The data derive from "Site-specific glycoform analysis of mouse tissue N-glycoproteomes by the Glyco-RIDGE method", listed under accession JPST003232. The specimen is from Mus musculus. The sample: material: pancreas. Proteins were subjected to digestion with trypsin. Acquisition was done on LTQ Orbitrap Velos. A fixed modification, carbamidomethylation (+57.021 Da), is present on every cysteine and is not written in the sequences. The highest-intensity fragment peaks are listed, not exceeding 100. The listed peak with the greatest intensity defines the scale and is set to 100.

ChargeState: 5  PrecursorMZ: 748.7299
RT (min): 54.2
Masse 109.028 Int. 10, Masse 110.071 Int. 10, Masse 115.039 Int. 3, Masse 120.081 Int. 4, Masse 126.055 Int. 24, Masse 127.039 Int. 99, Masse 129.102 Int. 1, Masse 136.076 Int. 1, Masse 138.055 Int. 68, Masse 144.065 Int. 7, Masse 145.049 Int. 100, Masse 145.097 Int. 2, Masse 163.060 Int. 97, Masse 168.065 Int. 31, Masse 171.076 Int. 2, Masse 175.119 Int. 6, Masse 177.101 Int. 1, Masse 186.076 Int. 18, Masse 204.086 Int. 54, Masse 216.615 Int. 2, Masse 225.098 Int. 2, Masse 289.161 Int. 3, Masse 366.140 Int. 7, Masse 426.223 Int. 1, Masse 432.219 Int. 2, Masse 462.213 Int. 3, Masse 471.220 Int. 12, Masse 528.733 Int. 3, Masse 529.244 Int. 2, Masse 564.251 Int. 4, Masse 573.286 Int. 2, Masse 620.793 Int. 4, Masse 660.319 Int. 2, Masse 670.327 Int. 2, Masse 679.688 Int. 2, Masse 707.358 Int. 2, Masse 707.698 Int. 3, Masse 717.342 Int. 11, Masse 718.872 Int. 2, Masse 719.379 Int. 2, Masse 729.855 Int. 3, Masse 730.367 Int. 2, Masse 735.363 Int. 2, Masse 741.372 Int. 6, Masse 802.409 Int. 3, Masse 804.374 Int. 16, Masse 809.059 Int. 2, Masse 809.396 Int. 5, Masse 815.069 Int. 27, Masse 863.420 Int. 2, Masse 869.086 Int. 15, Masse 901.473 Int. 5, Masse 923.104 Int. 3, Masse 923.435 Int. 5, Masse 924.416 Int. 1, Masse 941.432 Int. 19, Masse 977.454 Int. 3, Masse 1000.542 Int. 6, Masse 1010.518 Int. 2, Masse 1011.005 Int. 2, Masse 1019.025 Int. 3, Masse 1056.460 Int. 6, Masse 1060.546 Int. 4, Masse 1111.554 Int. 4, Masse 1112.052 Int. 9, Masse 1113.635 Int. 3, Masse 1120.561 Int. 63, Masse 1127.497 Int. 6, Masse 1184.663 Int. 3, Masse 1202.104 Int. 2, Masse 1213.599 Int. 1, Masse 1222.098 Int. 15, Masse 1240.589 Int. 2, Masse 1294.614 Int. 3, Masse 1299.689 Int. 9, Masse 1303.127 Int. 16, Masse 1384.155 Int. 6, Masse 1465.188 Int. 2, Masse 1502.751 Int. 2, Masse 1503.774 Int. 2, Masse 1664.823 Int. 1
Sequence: ARN[Glycan:HexNAc2Hex8]ISGVVLADHSGSFHNR, probability 0.90
Formula: C150H243N33O77 | Error: +0.5 ppm | Matched intensity: 51% | Cleavages seen: 12 of 18 | Protein: Nicastrin (Ncstn, P57716) | Residues: 432-450 | Taxon: Mus musculus | Order not shown by the fragments: A1-V7
Assigned peaks: immonium H = 110.071; immonium F = 120.081; oxonium HexNAc fragment = 138.055; oxonium HexNAc fragment = 144.065; oxonium HexNAc-2H2O = 168.065; y1 = 175.119; oxonium HexNAc-H2O = 186.076; oxonium HexNAc = 204.086; internal HS = 225.098; y2 = 289.161; oxonium HexHexNAc = 366.140; y3 = 426.223; y8-18(2+) = 462.213; y8(2+) = 471.220; y9(2+) = 528.733; y10(2+) = 564.251; y4 = 573.286; y11(2+) = 620.793; y5 = 660.319; y12(2+) = 670.327; Y0(3+) = 679.688; y6 = 717.342; y7 = 804.374; Y2(3+) = 815.069; Y3(3+) = 869.086; Y4(3+) = 923.104; Y4(3+) 13C = 923.435; y8 = 941.432; Y0(2+) = 1019.025; y9 = 1056.460; Y1(2+) = 1120.561; y10 = 1127.497; Y2(2+) = 1222.098; y11 = 1240.589; Y3(2+) = 1303.127; Y4(2+) = 1384.155; Y5(2+) = 1465.188